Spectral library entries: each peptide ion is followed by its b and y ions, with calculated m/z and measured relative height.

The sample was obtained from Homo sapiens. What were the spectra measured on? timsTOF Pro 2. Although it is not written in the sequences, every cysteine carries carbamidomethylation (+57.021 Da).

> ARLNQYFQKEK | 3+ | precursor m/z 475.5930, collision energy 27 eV
228.14 19 b4++
228.15 17 b2
276.16 17 y2
292.17 24 b5++
341.23 9 b3
404.25 49 y3
421.72 29 y6++
447.24 15 b7++
455.27 66 b4
485.75 16 y7++
511.26 12 b8++
532.31 44 y4
542.77 6 y8++
583.33 90 b5
599.32 9 y9++
639.83 11 b10++
679.38 100 y5
746.39 33 b6
842.44 14 y6
893.46 9 b7
970.50 11 y7
1021.52 2 b8

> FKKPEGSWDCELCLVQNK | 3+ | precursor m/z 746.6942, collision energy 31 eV
276.17 46 b2
389.21 60 y3
404.27 39 b3
480.75 100 b8++
488.28 72 y4
538.26 79 b9++
601.37 90 y5
618.28 53 b10++
639.79 97 y10++
682.80 70 b11++
739.34 73 b12++
761.40 45 y6
819.36 59 b13++
874.48 48 y7
875.90 71 b14++
917.91 46 y15++
925.43 76 b15++
981.96 22 y16++
1003.52 21 y8
1075.52 49 b9
1278.58 6 y10
1364.59 25 b11
1477.68 41 b12

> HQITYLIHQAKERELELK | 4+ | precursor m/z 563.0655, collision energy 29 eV
260.20 73 y2
503.78 75 b8++
522.81 69 y8++
558.32 62 y9++
603.32 27 b10++
622.35 41 y10++
643.32 81 b5
690.88 100 y11++
747.43 57 y12++
756.40 35 b6
869.49 50 b7
936.02 53 y15++
995.53 82 b16++
1006.55 12 b8

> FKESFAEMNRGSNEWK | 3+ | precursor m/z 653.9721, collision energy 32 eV
333.19 20 y2
405.21 29 b3
462.23 24 y3
492.25 30 b4
561.26 27 y9++
576.28 23 y4
625.78 30 y10++
639.31 29 b5
661.30 42 y11++
692.82 47 b12++
710.35 18 b6
720.33 19 y6
734.84 37 y12++
749.84 35 b13++
778.35 63 y13++
814.36 23 b14++
842.87 100 y14++
876.43 20 y7
906.92 40 y15++
907.40 24 b15++
990.48 16 y8
1084.48 20 b9
1321.60 18 y11

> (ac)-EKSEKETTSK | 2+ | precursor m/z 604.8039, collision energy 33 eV
234.14 63 y2
300.16 74 b2
387.19 75 b3
516.23 100 b4
693.38 32 y6
822.42 39 y7
909.45 42 y8
975.46 61 b8
1062.49 25 b9

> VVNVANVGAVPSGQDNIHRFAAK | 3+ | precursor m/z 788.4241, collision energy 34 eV
313.19 35 b3
412.26 20 b4
436.26 16 y4
483.29 18 b5
592.36 16 y5
597.34 25 b6
696.40 21 b7
720.87 27 y13++
753.43 20 b8
770.40 37 y14++
824.46 15 b9
834.43 100 y16++
842.50 13 y7
883.97 25 y17++
923.53 5 b10
940.99 35 y18++
956.54 11 y8
976.51 40 y19++
1026.04 30 y20++
1083.06 23 y21++
1343.68 2 y12

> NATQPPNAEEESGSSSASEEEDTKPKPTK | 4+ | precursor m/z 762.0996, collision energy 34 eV
415.19 94 b4
512.25 67 b5
586.81 6 y10++
609.30 49 b6
651.33 100 y11++
698.46 55 y6
723.34 66 b7
730.37 57 y13++
773.88 58 y14++
794.38 61 b8
799.50 62 y7
817.40 53 y15++
860.92 64 y16++
889.43 68 y17++
923.42 72 b9
932.94 87 y18++
997.46 49 y19++
1043.57 5 y9
1052.46 20 b10
1061.98 90 y20++
1172.62 11 y10
1181.51 34 b11
1219.05 41 y23++
1268.54 41 b12
1301.66 24 y11
1633.79 5 y15

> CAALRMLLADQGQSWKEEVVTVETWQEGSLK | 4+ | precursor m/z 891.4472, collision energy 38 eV
232.08 35 b2
347.23 41 y3
416.20 29 b4
424.22 4 y7++
465.26 41 b8++
474.74 31 y8++
500.78 4 b9++
533.29 25 y5
622.32 51 b11++
639.32 71 y11++
650.83 35 b12++
661.35 57 y6
738.39 41 y13++
758.37 38 b14++
816.42 38 b7
847.43 53 y7
948.48 30 y8
1024.52 22 y17++
1044.50 100 b18++
1077.52 3 y9
1094.04 31 b19++
1115.57 20 b10
1143.57 30 b20++
1160.58 23 y20++
1176.59 38 y10
1194.10 34 b21++
1243.63 31 b11
1243.63 12 b22++
1277.64 11 y11
1308.15 33 b23++
1515.74 23 b14
1608.78 3 b28++

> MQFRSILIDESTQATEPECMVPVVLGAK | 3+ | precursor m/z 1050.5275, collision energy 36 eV
260.11 34 b2
275.17 76 y3
388.26 28 y4
438.74 3 b7++
487.32 45 y5
495.28 53 b8++
650.34 100 y12++
683.45 60 y7
711.36 36 b12++
714.86 58 y13++
763.39 13 b6
775.39 27 b13++
782.51 28 y8
800.91 41 y15++
810.91 83 b14++
861.43 39 b15++
876.48 18 b7
913.55 8 y9
925.95 92 b16++
958.98 38 y18++
974.48 45 b17++
989.56 25 b8
1039.00 37 b18++
1073.58 25 y10
1119.01 52 b19++
1184.53 37 b20++
1233.63 41 b10
1234.07 26 b21++
1299.68 20 y12
1381.66 48 b24++
1428.72 24 y13
1438.21 38 b25++
1529.77 7 y14
1600.81 14 y15